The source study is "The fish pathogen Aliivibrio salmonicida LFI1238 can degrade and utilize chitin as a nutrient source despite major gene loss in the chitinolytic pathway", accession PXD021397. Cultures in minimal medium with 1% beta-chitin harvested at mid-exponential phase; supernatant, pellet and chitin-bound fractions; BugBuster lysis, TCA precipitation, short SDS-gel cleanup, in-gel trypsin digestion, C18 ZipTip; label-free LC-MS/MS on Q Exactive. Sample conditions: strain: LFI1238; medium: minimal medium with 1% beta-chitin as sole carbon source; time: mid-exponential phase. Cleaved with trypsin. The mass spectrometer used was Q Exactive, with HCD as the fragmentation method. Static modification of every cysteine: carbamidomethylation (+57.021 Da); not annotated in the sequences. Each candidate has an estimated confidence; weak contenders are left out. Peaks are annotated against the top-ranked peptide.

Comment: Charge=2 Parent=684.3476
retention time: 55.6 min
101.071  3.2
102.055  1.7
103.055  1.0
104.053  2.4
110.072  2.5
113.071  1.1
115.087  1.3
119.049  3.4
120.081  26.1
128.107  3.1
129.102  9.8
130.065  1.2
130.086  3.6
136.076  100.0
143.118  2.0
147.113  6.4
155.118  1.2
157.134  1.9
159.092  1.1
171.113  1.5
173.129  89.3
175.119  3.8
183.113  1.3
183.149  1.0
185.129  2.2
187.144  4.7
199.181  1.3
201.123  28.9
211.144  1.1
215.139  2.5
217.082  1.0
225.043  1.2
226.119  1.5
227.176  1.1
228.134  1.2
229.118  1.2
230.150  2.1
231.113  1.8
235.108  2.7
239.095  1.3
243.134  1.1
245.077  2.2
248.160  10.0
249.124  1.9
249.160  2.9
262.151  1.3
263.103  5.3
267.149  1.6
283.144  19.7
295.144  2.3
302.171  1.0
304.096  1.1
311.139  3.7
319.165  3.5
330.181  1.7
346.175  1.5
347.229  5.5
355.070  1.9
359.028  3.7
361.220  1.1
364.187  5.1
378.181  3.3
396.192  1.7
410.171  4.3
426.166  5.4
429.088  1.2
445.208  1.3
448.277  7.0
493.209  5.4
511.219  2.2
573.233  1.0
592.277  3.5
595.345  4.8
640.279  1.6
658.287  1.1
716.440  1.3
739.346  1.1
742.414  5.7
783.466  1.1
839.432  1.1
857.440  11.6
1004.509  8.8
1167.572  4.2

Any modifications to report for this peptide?
No, nothing to report.

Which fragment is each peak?
m/z 147.113: y1
m/z 248.160: y2
m/z 347.229: y3
m/z 448.277: y4
m/z 595.345: y5
m/z 742.414: y6
m/z 857.440: y7
m/z 1004.509: y8
m/z 1167.572: y9
m/z 201.123: b2
m/z 364.187: b3
m/z 129.102: y1-H2O
m/z 130.086: y1-NH3
m/z 230.150: y2-H2O
m/z 839.432: y7-H2O
m/z 183.113: b2-H2O
m/z 346.175: b3-H2O
m/z 173.129: a2
m/z 231.113: internal FT-H2O
m/z 235.108: internal FD-CO
m/z 249.124: internal FT
m/z 263.103: internal FD
m/z 267.149: internal FF-CO
m/z 283.144: internal YF-CO
m/z 295.144: internal FF
m/z 302.171: internal TVT
m/z 311.139: internal YF
m/z 378.181: internal FFT-H2O
m/z 396.192: internal FFT
m/z 410.171: internal FDF
m/z 426.166: internal YFD
m/z 511.219: internal DFFT
m/z 573.233: internal YFDF
m/z 120.081: immonium F
m/z 136.076: immonium Y

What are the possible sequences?
SLYFDFFTVTK
ID confidence: 0.99

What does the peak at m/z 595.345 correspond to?
That's y5 at m/z 595.345, in other words the last 5 residues (FTVTK), charge 1+.

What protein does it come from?
8-oxo-dGTP diphosphatase (mutT, B6ELG7), residues 80 to 90.

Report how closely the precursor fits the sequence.
Compared with the calculated m/z (684.3477), the error amounts to -0.2 ppm.

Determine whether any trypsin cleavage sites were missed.
It has none.